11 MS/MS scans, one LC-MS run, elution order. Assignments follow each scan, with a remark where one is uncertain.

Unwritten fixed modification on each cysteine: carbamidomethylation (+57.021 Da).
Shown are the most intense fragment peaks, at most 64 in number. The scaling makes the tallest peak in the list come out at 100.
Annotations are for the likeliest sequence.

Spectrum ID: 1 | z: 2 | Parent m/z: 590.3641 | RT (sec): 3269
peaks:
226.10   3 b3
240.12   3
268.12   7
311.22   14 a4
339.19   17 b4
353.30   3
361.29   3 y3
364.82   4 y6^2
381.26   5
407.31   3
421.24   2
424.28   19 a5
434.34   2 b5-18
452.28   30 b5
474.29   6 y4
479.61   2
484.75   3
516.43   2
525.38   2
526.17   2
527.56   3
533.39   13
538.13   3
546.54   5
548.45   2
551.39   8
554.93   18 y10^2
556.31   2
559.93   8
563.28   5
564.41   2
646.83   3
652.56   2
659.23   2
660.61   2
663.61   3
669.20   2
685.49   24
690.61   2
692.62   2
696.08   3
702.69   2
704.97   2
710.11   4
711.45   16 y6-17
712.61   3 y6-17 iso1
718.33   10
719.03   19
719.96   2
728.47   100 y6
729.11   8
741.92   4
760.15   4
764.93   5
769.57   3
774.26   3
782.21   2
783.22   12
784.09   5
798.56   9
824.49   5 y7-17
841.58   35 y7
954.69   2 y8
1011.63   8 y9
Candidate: APGIIPR(cit)ISVR
Estimated probability: 90%
Modified residues: citrullination on R7

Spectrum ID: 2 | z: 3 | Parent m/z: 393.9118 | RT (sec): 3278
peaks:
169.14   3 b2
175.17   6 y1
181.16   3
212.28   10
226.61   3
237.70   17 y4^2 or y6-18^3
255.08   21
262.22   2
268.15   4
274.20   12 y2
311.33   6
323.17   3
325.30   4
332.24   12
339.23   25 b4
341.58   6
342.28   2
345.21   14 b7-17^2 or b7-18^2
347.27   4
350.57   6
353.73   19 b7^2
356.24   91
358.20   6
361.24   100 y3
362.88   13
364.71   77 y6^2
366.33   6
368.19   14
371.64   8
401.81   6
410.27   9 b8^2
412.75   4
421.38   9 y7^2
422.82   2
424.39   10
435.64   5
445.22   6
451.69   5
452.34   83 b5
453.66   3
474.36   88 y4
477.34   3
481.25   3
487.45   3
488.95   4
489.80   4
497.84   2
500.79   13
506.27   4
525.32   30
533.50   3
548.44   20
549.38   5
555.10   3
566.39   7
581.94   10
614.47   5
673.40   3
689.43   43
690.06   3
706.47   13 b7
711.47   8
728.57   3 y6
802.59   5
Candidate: APGIIPR(cit)ISVR
Estimated probability: 90%
Modified residues: citrullination on R7

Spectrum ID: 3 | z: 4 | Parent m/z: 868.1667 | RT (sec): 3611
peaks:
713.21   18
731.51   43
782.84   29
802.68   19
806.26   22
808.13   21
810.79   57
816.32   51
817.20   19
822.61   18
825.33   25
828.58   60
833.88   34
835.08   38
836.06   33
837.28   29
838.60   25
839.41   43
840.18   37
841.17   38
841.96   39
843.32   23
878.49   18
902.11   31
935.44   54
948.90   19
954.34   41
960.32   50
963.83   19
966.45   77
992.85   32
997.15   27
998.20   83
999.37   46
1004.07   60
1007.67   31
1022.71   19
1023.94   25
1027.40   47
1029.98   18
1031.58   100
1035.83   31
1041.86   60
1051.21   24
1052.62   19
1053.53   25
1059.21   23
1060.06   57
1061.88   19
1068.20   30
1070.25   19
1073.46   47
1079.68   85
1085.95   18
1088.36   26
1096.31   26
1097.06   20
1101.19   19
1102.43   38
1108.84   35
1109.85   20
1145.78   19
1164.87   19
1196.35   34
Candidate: none found

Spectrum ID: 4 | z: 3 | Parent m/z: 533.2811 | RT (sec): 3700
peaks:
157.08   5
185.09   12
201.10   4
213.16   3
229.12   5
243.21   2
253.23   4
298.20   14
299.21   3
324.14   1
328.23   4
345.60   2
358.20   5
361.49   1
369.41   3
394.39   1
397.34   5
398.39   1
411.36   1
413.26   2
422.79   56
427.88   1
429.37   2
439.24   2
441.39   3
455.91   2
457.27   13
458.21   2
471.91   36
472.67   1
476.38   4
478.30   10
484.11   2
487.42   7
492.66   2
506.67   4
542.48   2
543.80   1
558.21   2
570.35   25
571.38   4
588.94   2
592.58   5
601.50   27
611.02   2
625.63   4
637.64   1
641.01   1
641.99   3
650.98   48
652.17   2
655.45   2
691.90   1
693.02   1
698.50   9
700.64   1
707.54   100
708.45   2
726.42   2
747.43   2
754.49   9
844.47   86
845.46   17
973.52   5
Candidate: no confident match

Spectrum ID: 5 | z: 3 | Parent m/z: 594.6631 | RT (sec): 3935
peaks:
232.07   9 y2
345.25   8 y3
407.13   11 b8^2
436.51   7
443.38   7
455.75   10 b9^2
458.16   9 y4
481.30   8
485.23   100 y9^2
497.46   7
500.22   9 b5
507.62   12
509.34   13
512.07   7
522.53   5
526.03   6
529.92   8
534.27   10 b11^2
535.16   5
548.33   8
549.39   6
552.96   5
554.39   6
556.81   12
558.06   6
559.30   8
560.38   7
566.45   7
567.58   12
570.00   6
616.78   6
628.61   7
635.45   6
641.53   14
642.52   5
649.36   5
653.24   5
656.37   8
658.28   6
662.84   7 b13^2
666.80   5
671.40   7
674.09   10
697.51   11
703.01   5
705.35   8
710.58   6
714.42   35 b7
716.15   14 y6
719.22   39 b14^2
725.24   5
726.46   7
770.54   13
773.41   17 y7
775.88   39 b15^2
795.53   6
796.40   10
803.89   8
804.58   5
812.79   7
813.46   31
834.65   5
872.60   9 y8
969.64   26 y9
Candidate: R(cit)TGAIVDVPVGEELLGR
Estimated probability: 75%

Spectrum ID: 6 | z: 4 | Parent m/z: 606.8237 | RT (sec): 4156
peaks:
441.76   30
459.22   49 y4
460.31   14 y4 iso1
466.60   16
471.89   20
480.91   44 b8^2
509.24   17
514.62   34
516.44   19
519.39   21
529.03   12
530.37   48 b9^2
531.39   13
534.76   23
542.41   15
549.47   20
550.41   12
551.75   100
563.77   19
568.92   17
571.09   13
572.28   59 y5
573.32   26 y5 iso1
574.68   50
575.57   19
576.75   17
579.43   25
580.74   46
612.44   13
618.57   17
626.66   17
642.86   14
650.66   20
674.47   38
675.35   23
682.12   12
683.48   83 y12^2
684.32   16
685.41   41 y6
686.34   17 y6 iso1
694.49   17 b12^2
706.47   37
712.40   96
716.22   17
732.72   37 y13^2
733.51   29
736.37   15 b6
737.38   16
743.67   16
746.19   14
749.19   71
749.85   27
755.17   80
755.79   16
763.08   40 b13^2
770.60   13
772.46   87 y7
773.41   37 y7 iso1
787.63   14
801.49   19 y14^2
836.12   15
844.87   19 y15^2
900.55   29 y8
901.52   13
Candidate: FE(me)NAFLSHVISQHQSLLGNIR
Estimated probability: 80%

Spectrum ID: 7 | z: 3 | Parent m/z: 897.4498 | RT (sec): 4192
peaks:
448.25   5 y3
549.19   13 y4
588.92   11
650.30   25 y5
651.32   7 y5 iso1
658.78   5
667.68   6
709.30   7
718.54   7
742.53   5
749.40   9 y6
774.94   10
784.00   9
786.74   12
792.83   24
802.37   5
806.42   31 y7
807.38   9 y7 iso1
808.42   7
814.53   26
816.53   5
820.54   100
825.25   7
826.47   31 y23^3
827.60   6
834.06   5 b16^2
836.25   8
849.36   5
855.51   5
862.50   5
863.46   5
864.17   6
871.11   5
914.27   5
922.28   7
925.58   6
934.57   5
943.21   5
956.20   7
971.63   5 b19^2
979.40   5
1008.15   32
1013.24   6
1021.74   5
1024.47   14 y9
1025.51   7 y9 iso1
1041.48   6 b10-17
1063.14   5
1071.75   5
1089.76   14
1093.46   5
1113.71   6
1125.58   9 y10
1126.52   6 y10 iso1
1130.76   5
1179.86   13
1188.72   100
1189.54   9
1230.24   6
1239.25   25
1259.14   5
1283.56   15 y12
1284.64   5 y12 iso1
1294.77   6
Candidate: LTTPTYGD(-h2o)LNHLVSATMSGVTTCLR
Estimated probability: 10%
Not ruled out: LT(-h2o)TPTYGDLNHLVSATMSGVTTCLR (prob. 10%); LTT(-h2o)PTYGDLNHLVSATMSGVTTCLR (prob. 10%); LTTPT(-h2o)YGDLNHLVSATMSGVTTCLR (prob. 10%)
Positional isomers that this scan does not fully resolve.

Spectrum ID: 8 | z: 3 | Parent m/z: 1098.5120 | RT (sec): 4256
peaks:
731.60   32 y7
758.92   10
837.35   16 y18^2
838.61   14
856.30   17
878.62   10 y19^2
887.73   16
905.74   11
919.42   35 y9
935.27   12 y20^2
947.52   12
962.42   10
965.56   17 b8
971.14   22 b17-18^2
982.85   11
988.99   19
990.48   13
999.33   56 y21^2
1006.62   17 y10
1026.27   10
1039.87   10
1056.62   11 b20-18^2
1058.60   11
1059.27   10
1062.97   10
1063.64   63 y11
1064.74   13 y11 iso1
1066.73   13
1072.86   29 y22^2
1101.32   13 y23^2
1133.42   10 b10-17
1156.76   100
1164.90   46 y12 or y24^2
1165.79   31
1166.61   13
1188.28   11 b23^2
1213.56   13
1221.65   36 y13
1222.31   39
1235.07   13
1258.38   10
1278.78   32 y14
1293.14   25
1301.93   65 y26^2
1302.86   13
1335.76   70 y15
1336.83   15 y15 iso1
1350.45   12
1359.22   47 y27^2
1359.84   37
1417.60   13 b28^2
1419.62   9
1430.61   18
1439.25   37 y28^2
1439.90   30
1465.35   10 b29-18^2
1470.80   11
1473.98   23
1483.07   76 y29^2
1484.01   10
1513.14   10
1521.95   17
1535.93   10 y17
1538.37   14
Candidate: EAESCDCLQGFQLT(-h2o)HSLGGGTGSGMGTLLISK
Estimated probability: 60%
Not ruled out: EAESCDCLQGFQLTHSLGGGT(-h2o)GSGMGTLLISK (prob. 15%); EAESCDCLQGFQLTHS(-h2o)LGGGTGSGMGTLLISK (prob. 10%)
Positional isomers that this scan does not fully resolve.

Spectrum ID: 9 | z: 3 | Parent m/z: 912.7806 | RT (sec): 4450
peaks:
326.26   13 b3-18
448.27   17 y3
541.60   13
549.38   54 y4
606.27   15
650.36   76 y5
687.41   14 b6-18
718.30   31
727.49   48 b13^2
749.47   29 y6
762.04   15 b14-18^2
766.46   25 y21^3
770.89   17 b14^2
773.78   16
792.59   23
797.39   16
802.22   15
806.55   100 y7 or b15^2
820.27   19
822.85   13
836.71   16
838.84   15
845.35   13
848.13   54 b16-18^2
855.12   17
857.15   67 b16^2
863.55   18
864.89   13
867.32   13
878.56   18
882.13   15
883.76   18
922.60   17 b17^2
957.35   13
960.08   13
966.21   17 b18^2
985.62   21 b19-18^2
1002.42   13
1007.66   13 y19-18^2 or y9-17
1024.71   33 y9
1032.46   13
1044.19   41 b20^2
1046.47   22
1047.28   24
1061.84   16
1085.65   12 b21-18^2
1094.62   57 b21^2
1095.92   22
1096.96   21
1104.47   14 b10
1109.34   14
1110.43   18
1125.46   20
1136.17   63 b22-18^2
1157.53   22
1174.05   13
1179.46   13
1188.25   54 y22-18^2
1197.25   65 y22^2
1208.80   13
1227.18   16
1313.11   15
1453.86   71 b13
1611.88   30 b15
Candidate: (fo)-LTTPTYGDLNHLVSATMSGVTTCLR
Estimated probability: 65%
Not ruled out: LT(fo)TPTYGDLNHLVSATMSGVTTCLR (prob. 10%); LTT(fo)PTYGDLNHLVSATMSGVTTCLR (prob. 10%)
Positional isomers that this scan does not fully resolve.

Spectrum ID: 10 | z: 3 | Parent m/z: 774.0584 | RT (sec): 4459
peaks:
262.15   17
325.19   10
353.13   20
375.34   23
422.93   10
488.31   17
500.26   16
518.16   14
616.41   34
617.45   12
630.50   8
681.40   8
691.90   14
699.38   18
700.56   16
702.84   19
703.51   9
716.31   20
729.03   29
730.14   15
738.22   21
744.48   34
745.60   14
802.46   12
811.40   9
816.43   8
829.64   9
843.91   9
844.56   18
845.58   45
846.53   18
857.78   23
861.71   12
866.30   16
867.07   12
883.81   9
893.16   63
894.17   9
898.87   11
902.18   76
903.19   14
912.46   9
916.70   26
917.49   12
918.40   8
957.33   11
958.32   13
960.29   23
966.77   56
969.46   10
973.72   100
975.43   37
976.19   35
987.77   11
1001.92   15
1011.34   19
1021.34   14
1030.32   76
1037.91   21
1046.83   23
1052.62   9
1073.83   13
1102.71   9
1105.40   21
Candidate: unknown

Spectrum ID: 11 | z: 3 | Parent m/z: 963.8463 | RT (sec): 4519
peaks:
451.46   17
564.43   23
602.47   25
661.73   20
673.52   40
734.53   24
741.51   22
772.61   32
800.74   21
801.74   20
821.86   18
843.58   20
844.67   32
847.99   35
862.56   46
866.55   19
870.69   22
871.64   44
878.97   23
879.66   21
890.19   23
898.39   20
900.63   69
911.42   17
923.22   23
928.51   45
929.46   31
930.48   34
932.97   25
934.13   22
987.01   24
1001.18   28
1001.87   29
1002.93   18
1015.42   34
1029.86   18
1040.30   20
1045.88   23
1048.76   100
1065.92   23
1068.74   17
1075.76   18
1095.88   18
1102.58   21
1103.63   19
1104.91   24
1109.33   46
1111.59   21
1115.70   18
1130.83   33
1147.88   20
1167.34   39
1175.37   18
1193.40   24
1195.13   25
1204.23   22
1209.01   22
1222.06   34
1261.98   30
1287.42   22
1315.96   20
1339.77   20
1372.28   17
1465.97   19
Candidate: unidentified

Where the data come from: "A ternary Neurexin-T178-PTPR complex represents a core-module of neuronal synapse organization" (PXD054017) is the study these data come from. Species in the dataset: Mus musculus and Rattus norvegicus. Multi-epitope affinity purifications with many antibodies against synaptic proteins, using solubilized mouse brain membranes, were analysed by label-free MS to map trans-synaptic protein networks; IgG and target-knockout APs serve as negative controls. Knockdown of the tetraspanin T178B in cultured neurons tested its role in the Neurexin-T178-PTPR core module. Experimental condition: material: brain membrane fraction; treatment: affinity purification with anti-NRX1-3; method: Orbitrap Elite, CID top10. The proteins underwent trypsin digestion. Fragments were measured at unit resolution, so match them within 0.5 m/z.